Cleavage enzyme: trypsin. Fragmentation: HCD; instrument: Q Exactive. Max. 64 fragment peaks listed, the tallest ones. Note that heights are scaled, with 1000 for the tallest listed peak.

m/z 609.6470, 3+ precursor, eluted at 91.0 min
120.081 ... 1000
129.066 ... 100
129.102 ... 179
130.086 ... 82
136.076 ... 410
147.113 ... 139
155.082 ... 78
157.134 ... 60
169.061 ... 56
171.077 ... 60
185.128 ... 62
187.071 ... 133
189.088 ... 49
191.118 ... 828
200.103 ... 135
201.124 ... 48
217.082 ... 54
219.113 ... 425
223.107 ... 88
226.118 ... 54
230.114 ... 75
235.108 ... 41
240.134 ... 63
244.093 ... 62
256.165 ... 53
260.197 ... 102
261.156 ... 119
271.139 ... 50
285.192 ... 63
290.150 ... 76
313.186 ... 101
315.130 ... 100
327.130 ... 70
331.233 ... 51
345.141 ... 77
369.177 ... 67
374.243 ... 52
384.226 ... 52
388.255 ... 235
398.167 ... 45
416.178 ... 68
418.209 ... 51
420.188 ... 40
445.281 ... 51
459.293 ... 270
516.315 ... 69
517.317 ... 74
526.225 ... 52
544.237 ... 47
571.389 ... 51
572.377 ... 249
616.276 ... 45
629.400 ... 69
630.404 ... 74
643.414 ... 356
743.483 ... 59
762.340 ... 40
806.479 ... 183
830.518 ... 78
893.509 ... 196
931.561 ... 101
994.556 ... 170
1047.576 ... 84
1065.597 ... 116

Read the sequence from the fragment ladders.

The precursor appears at m/z 609.6470 with charge 3+; its neutral mass is 1825.919 Da.

y-ion series, C-terminus onward, starting at 19.018 (water plus a proton):
y1 147.113: +128.095 = K
y2 260.197: +113.084 = L/I
y3 331.233: +71.036 = A
y4 388.255: +57.022 = G
y5 459.293: +71.038 = A
y6 572.377: +113.084 = L/I
y7 643.414: +71.037 = A
y8 806.479: +163.065 = Y
y9 893.509: +87.030 = S
y10 994.556: +101.047 = T
y11 1065.597: +71.041 = A
Whole peptide (MH+) minus the last y ion: 761.33 = residues left unassigned

b series, N-terminal end first, starting from the mass of a proton (1.007):
b2 219.113: +218.106 = perhaps A + F (order unknown)
b3 290.150: +71.037 = A
b? 418.209: +128.059 = perhaps Q, or A + G (order unknown)
b? 762.340: +344.131 = residues left unassigned

Combined: {218.106}A{128.059}{344.131}ATSYALAGALK. These steps give only the mass of each gap. L = Leu or Ile.

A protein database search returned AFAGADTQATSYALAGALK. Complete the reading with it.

218.106: AF, 218.106 by calculation
128.059: GA, 128.059 by calculation
344.131: DTQ, 344.133 by calculation
Peptide mass: 1825.921 Da (calculated).

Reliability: 0.99
Peaks accounted for: Imm-F = 120.081 | internal AG = 129.066 | y1-18 = 129.102 | y1-17 = 130.086 | Imm-Y = 136.076 | y1 = 147.113 | internal AL-28 = 157.134 | internal TS-18 = 171.077 | internal AL = 185.128 | internal TS = 189.088 | a2 = 191.118 | internal QA = 200.103 | internal DT = 217.082 | b2 = 219.113 | internal TQ = 230.114 | internal YA = 235.108 | internal GAD = 244.093 | internal ALA = 256.165 | y2 = 260.197 | b3 = 290.150 | internal ALAG = 313.186 | internal AGAD = 315.130 | internal DTQ-18 = 327.130 | y3 = 331.233 | internal DTQ = 345.141 | y4 = 388.255 | internal ADTQ = 416.178 | b5 = 418.209 | y5 = 459.293 | y6 = 572.377 | b7-18 = 616.276 | y7 = 643.414 | b8 = 762.340 | y8 = 806.479 | y9 = 893.509 | y10 = 994.556 | y11-18 = 1047.576 | y11 = 1065.597
Probable second peptide in the scan: EGVTSLIAAINK (2+), giving b2 = 187.071 | y2 = 261.156 | y3 = 374.243 | y4 = 445.281 | y5 = 516.315 | y6 = 629.400